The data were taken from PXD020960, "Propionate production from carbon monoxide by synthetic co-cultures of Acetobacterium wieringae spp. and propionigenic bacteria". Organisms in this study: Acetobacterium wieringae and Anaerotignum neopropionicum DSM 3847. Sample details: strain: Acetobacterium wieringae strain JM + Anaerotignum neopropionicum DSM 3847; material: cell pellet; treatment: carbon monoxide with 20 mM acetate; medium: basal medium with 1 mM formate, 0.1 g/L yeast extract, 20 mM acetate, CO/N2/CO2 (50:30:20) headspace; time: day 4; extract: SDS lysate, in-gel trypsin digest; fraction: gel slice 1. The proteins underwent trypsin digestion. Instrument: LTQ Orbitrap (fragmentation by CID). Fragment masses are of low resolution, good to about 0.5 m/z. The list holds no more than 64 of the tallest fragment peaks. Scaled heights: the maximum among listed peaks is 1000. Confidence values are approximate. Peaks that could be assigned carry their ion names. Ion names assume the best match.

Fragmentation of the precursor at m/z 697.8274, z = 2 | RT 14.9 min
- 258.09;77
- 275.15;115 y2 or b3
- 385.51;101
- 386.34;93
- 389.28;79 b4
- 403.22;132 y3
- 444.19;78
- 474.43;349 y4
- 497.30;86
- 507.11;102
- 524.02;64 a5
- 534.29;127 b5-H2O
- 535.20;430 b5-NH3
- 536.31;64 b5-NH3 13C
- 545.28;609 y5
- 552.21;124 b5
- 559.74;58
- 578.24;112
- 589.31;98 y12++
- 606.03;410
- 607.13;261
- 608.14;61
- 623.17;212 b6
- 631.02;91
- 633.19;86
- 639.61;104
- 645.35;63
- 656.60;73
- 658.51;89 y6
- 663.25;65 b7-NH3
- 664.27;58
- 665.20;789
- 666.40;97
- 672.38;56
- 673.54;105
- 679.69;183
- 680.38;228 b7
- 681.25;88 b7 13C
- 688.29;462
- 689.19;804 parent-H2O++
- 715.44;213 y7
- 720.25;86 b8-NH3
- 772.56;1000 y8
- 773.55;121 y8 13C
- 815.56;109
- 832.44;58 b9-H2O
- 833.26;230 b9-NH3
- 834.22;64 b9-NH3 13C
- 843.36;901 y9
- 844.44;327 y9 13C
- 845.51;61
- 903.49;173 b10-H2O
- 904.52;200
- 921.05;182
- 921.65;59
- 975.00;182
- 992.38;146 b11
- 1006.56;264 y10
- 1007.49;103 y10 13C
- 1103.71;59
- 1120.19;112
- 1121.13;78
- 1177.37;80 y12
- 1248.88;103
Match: C(cam)GGNYAGGLAAQQK, probability 99%
Modified residues: carbamidomethylation on C1 | Molecular formula: C57H91N19O20S | Explained intensity: 61% | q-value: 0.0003 | Source protein: Branched-chain-amino-acid aminotransferase (ilvK, A0A1F2PJQ0) | Position in protein: 195-208 | Neutral mass: 1393.640 Da